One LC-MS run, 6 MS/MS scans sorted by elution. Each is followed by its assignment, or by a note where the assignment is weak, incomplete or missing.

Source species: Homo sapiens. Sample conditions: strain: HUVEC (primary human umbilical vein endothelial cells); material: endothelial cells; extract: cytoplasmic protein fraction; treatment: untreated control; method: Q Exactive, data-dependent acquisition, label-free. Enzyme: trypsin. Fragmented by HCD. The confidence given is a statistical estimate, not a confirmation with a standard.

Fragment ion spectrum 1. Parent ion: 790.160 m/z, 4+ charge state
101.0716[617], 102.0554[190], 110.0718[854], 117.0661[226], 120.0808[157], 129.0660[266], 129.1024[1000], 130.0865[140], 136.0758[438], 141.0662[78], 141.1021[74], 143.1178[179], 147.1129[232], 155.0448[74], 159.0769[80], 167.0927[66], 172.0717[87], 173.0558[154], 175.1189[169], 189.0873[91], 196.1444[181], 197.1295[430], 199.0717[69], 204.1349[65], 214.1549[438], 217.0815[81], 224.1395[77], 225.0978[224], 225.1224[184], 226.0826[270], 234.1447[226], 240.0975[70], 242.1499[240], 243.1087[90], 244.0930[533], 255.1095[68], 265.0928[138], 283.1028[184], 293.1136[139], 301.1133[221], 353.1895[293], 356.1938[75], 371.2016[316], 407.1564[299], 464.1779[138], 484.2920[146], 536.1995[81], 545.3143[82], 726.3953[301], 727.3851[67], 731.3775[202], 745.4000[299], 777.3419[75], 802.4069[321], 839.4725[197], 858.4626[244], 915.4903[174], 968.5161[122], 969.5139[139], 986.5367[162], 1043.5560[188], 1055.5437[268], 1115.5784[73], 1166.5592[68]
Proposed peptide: QLQQQREEKEQHGLQLQSEINQLHSK with an M+1 precursor [0.85]
Explained peaks:
- 147.1129: y1
- 234.1447: y2
- 371.2016: y3
- 484.2920: y4
- 726.3953: y6
- 839.4725: y7
- 968.5161: y8
- 1055.5437: y9
- 242.1499: b2
- 129.1024: y1-H2O
- 130.0865: y1-NH3
- 353.1895: y3-H2O
- 224.1395: b2-H2O
- 225.1224: b2-NH3
- 101.0716: a1
- 214.1549: a2
- 356.1938: internal INQ
- 102.0554: imm E
- 110.0718: imm H
- 969.5139: y8 isotope

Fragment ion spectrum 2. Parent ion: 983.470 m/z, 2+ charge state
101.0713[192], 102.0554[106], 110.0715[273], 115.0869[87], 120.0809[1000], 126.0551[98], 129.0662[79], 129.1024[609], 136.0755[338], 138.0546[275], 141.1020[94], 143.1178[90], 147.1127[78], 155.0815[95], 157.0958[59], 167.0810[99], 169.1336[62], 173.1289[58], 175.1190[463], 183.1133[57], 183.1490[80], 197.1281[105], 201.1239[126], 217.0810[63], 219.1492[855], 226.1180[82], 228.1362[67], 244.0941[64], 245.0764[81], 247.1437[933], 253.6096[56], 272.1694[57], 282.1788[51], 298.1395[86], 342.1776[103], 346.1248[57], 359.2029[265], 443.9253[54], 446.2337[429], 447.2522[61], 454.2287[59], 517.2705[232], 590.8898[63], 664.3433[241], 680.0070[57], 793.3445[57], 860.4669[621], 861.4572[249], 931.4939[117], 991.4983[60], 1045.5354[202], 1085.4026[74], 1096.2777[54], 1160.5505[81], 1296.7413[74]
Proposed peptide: VFVTDENDNAPVFASPSR with an M+1 precursor [0.80]; else VFVTDEN(deam)DNAPVFASPSR [0.05]
Explained peaks for the leading candidate:
- 175.1190: y1
- 359.2029: y3
- 446.2337: y4
- 517.2705: y5
- 664.3433: y6
- 860.4669: y8
- 931.4939: y9
- 1045.5354: y10
- 1160.5505: y11
- 247.1437: b2
- 447.2522: b4
- 342.1776: y3-NH3
- 219.1492: a2
- 169.1336: internal PV-CO
- 173.1289: internal VT-CO
- 183.1133: internal VT-H2O
- 197.1281: internal PV
- 201.1239: internal VT
- 217.0810: internal TD
- 244.0941: internal EN
- 245.0764: internal DE
- 346.1248: internal TDE
- 102.0554: imm E
- 120.0809: imm F

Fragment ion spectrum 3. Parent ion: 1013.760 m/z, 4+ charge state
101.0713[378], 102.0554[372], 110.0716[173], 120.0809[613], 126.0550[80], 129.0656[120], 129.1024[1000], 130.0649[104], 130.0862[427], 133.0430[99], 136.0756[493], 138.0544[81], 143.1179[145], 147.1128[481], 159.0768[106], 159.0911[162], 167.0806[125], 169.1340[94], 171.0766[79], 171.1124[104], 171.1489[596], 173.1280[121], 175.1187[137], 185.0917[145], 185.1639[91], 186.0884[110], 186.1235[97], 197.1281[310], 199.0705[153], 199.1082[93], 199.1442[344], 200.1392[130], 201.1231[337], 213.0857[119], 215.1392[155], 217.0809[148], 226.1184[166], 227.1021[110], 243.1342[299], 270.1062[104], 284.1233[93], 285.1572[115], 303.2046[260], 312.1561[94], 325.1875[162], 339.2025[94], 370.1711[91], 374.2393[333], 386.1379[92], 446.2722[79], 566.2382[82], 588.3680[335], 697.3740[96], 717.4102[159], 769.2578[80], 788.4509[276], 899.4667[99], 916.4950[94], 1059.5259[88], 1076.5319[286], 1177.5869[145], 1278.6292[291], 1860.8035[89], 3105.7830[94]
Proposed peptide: VVGQTTPESFEKAPQVTESIESSELVTTC(cam)QAETLAGVK with an M+1 precursor [0.90]
Explained peaks:
- 147.1128: y1
- 303.2046: y3
- 374.2393: y4
- 588.3680: y6
- 717.4102: y7
- 788.4509: y8
- 916.4950: y9
- 1076.5319: y10
- 1177.5869: y11
- 1278.6292: y12
- 199.1442: b2
- 129.1024: y1-H2O
- 130.0862: y1-NH3
- 899.4667: y9-NH3
- 1059.5259: y10-NH3
- 171.1489: a2
- 285.1572: internal VGQ
- 325.1875: internal PQV
- 101.0713: imm Q
- 102.0554: imm E
- 120.0809: imm F
- 133.0430: imm C(cam)

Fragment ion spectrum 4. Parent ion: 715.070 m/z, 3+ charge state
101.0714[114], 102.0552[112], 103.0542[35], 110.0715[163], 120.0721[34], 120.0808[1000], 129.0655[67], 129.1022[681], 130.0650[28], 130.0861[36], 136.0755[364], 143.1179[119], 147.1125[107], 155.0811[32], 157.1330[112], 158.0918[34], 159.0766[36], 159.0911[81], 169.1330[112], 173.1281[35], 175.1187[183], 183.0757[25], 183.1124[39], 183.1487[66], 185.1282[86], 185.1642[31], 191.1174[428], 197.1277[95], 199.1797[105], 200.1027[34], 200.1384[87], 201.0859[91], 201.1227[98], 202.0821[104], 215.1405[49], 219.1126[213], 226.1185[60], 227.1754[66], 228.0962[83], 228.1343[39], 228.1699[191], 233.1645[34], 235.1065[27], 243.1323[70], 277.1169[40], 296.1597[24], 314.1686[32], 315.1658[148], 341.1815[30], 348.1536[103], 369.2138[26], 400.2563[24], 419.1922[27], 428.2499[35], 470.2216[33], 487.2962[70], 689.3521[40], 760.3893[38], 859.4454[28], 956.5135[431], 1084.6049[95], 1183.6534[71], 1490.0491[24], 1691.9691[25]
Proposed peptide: AFEALLSNIVKPVASDIQAR with an M+1 precursor [0.90]
Explained peaks:
- 175.1187: y1
- 487.2962: y4
- 689.3521: y6
- 760.3893: y7
- 859.4454: y8
- 956.5135: y9
- 1084.6049: y10
- 1183.6534: y11
- 219.1126: b2
- 348.1536: b3
- 419.1922: b4
- 158.0918: y1-NH3
- 191.1174: a2
- 296.1597: internal EAL-H2O
- 314.1686: internal EAL
- 315.1658: internal LSN
- 428.2499: internal LLSN
- 470.2216: internal PVASD
- 101.0714: imm Q
- 102.0552: imm E
- 120.0808: imm F

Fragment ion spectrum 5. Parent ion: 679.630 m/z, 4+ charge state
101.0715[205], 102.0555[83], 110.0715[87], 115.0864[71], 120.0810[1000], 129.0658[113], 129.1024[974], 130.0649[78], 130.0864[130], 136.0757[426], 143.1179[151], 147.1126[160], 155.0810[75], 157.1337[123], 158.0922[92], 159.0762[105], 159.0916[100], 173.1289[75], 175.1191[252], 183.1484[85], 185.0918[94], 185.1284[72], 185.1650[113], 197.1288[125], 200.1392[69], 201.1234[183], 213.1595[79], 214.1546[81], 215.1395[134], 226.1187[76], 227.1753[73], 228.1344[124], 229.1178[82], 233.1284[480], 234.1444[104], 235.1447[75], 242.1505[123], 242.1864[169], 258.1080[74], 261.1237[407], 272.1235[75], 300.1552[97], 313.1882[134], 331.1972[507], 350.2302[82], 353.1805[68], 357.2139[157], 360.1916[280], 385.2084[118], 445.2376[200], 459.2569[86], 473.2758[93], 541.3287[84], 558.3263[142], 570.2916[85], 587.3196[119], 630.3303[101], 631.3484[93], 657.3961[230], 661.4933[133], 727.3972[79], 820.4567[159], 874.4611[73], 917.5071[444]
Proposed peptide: LKDIAGEFKEQLQ(deam)ALIPYVLNPSK [0.80]; else LKDIAGEFKEQ(deam)LQALIPYVLNPSK [0.10]; else LKDIAGEFKEQLQALIPYVLNPSK with an M+1 precursor [0.05]
Explained peaks for the leading candidate:
- 147.1126: y1
- 234.1444: y2
- 331.1972: y3
- 445.2376: y4
- 558.3263: y5
- 657.3961: y6
- 820.4567: y7
- 917.5071: y8
- 459.2569: y8^2+
- 242.1864: b2
- 357.2139: b3
- 541.3287: b5
- 727.3972: b7
- 874.4611: b8
- 630.3303: b11^2+
- 129.1024: y1-H2O
- 130.0864: y1-NH3
- 313.1882: y3-H2O
- 129.0658: internal AG
- 157.1337: internal IA-CO
- 185.0918: internal PS
- 185.1284: internal IA
- 185.1650: internal VL-CO
- 200.1392: internal LN-CO
- 201.1234: internal DI-CO
- 213.1595: internal VL
- 214.1546: internal QL-CO
- 227.1753: internal LI
- 228.1344: internal LN
- 229.1178: internal DI
- 233.1284: internal PY-CO
- 242.1505: internal QL
- 258.1080: internal EQ
- 261.1237: internal PY
- 300.1552: internal DIA
- 360.1916: internal PYV
- 473.2758: internal IPYV
- 587.3196: internal PYVLN
- 101.0715: imm Q
- 102.0555: imm E
- 120.0810: imm F
- 136.0757: imm Y

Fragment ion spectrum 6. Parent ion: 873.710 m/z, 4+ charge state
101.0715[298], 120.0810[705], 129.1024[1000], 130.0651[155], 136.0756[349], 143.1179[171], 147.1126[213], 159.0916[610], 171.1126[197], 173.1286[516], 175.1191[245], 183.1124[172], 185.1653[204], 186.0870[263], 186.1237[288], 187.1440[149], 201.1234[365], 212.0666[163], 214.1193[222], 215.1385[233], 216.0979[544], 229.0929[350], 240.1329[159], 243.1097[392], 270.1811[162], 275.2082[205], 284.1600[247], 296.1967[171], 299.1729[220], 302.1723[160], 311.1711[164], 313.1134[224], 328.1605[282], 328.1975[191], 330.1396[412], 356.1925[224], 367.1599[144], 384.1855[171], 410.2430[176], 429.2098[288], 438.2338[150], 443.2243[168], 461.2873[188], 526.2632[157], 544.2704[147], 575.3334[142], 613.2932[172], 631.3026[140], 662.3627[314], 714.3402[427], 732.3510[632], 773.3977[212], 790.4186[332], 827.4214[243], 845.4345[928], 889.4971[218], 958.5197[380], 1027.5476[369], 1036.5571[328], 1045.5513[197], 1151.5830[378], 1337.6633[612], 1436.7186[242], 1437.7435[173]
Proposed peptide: KQDATSTIISITN(deam)NVIGQGLVWDFVQSNWKK [0.40]; else KQDATSTIISITNN(deam)VIGQGLVWDFVQSNWKK [0.35]; else KQDATSTIISITNNVIGQ(deam)GLVWDFVQSNWKK [0.20]
Explained peaks for the leading candidate:
- 147.1126: y1
- 275.2082: y2
- 461.2873: y3
- 575.3334: y4
- 662.3627: y5
- 790.4186: y6
- 1036.5571: y8
- 1151.5830: y9
- 1337.6633: y10
- 1436.7186: y11
- 443.2243: b4
- 544.2704: b5
- 631.3026: b6
- 732.3510: b7
- 845.4345: b8
- 958.5197: b9
- 1045.5513: b10
- 129.1024: y1-H2O
- 773.3977: y6-NH3
- 240.1329: b2-NH3
- 120.0810: b2-H2O^2+
- 526.2632: b5-H2O
- 613.2932: b6-H2O
- 714.3402: b7-H2O
- 827.4214: b8-H2O
- 1027.5476: b10-H2O
- 143.1179: internal IG-CO
- 171.1126: internal IG
- 173.1286: internal IS-CO
- 183.1124: internal IS-H2O
- 186.0870: internal GQ
- 186.1237: internal NV-CO
- 187.1440: internal TI-CO
- 201.1234: internal IS
- 214.1193: internal NV
- 215.1385: internal TI
- 216.0979: internal QS
- 243.1097: internal GQG
- 270.1811: internal VIG
- 284.1600: internal STI-H2O
- 299.1729: internal IGQ
- 302.1723: internal STI
- 330.1396: internal QSN
- 356.1925: internal IGQG
- 429.2098: internal VQSN
- 101.0715: imm Q
- 159.0916: imm W